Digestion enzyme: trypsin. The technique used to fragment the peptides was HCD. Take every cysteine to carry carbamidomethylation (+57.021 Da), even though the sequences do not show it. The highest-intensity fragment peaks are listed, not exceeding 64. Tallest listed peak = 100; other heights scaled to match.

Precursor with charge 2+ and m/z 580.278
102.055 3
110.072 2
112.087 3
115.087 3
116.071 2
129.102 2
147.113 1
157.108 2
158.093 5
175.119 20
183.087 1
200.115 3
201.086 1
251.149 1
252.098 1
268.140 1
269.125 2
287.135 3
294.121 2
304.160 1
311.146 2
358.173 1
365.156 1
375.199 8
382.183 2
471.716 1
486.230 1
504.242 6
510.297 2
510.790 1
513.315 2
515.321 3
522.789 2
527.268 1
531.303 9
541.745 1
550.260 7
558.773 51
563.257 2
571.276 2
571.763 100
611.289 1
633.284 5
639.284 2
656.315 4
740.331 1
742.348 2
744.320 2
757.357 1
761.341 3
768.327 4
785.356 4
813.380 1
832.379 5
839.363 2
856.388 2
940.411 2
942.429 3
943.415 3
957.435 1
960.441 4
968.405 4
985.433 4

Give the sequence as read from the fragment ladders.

The 2+ precursor ion, m/z 580.278, has neutral mass 1158.541 Da.

y series, C-terminal residue first, counted from water plus a proton (19.018):
y1 175.119: +156.101 = R
y2 304.160: +129.041 = E
y3 375.199: +71.039 = A
y4 504.242: +129.043 = E
y5 633.284: +129.042 = E
y6 761.341: +128.057 = Q
y7 832.379: +71.038 = A
y8 960.441: +128.062 = Q
What remains between the final y ion and the whole peptide (MH+)? 199.11 = a gap that may be A + Q (this step gives no order)

b series (read from the N-terminus; start 1.007, a proton):
b(n) 200.115: +199.108 = a gap that may be A + Q (this step gives no order)
b(n) 527.268: +327.153 = a gap that this step does not resolve
b(n) 656.315: +129.047 = E
b(n) 785.356: +129.041 = E
b(n) 856.388: +71.032 = A
b(n) 985.433: +129.045 = E
Gap from the last b ion to MH+ - H2O: 156.11 = R

Together the steps give [199.108]QAQEEAER, with each open stretch written as its mass.

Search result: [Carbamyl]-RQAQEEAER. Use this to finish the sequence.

Gap 199.108 -> [Carbamyl]-R (199.107)
Its calculated mass is 1158.538 Da, and the precursor gives 1158.541.

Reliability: firm
Peak annotations: {"imm E": 102.055, "imm R-NH3": 112.087, "y1-H2O": 157.108, "y1-NH3": 158.093, "y1": 175.119, "b1": 200.115, "EA internal": 201.086, "y2-NH3": 287.135, "y2": 304.160, "b2-NH3": 311.146, "y3-NH3": 358.173, "y3": 375.199, "b3-NH3": 382.183, "y8-H2O++": 471.716, "y4-H2O": 486.230, "y4": 504.242, "b4": 527.268, "precursor-H2O++": 571.276, "precursor-NH3++": 571.763, "y5": 633.284, "b5-NH3": 639.284, "b5": 656.315, "y6-NH3": 744.320, "a6": 757.357, "y6": 761.341, "b6-NH3": 768.327, "b6": 785.356, "y7": 832.379, "b7-NH3": 839.363, "b7": 856.388, "y8-H2O": 942.429, "y8-NH3": 943.415, "a8": 957.435, "y8": 960.441, "b8-NH3": 968.405, "b8": 985.433}